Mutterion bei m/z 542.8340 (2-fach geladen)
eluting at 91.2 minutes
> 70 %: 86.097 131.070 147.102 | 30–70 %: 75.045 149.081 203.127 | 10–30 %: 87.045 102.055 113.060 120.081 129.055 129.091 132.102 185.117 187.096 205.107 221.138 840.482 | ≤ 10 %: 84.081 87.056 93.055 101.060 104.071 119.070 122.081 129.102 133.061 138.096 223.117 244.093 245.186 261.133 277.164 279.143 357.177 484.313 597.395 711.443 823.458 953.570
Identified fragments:
mz,ion
132.102,y1 +L
245.186,y2 +I
484.313,b4
597.395,b5 +I
711.443,b6 +N
840.482,b7 +E
953.570,b8 +I
823.458,b7-17
357.177,int INE
84.081,immonium K-17
86.097,immonium L/I
87.056,immonium N
102.055,immonium E
Sequences that fit:
- KELIINEIL, probability 0.98
Mods: none
Chemical formula: C50H89N11O15
Theoretical neutral mass: 1083.6540 Da
Intensity explained: 30%
Backbone bonds with an ion: 5 of 8
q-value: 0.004

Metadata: Derived from Homo sapiens. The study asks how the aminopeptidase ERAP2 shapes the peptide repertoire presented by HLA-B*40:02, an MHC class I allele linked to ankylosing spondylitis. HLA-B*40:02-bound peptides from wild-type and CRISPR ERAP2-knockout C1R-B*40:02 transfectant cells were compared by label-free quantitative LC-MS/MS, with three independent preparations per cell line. Sample details: strain: HMy2.C1R transfected with HLA-B*40:02; material: B lymphoblastoid cells; extract: HLA class I-bound peptides (W6/32 immunoaffinity, acid elution). Protease digestion: not performed. Tandem mass spectra were obtained on Q Exactive by means of HCD fragmentation.